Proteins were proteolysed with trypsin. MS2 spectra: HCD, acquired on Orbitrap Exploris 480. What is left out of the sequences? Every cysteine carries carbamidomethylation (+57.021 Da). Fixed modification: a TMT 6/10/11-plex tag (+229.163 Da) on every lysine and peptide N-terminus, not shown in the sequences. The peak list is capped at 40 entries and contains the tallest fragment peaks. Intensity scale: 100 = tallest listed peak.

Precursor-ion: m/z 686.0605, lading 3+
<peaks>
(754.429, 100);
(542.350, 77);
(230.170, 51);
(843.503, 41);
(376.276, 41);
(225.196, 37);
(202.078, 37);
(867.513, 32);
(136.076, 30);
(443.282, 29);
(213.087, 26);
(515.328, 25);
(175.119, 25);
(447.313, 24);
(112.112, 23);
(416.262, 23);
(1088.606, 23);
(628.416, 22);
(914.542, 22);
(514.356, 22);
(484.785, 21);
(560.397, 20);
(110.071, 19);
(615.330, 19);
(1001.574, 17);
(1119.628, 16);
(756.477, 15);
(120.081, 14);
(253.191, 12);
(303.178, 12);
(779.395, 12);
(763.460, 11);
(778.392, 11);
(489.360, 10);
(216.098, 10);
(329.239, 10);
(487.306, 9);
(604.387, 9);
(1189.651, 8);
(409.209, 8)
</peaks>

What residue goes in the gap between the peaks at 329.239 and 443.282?
Here the gap is 114.043, a match for asparagine (N) with its residue mass of 114.043.

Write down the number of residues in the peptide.
The peptide is 17 residues long.

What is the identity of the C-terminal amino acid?
R, that is, arginine.

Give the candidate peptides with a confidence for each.
VNVPDLTSSASQIVIQR - confident, 99%

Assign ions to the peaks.
y1: 175.119
int(PD): 213.087
int(SQ): 216.098
tag ion: 230.170
y2: 303.178
b1: 329.239
y3: 416.262
b2: 443.282
a3: 514.356
y4: 515.328
b3: 542.350
y5: 628.416
b5: 754.429
y6: 756.477
y7: 843.503
b6: 867.513
y8: 914.542
y9: 1001.574
y10: 1088.606
y11: 1189.651

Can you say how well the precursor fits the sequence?
Calculated m/z 686.0582 implies an error of +3.4 ppm.

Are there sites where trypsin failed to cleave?
None were missed.

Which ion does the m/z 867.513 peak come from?
For m/z 867.513, the assignment is b6: the first 6 residues (VNVPDL), charge 1+.